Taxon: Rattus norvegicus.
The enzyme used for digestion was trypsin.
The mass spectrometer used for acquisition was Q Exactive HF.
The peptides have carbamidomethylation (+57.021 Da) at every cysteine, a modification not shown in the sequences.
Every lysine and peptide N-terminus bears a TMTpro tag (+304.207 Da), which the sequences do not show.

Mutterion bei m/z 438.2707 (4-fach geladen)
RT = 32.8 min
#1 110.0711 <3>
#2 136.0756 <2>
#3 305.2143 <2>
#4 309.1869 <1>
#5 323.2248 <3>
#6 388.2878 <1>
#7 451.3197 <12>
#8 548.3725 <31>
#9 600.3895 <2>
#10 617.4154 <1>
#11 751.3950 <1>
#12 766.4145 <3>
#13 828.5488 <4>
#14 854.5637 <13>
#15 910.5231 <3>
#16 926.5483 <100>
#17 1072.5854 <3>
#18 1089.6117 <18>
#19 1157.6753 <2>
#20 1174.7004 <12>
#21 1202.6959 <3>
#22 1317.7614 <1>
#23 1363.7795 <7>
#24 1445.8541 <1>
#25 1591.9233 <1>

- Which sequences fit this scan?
  RRPPDYIPK (almost certain)

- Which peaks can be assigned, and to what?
  451.3197 → y1
548.3725 → y2
617.4154 → b2
926.5483 → b5
1089.6117 → b6
1202.6959 → b7
600.3895 → b2-NH3
1072.5854 → b6-NH3
1174.7004 → a7
136.0756 → Imm-Y
305.2143 → cleaved tag

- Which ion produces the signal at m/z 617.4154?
  The peak at m/z 617.4154 is the ion b2, which here means the first 2 residues (RR), charge 1+.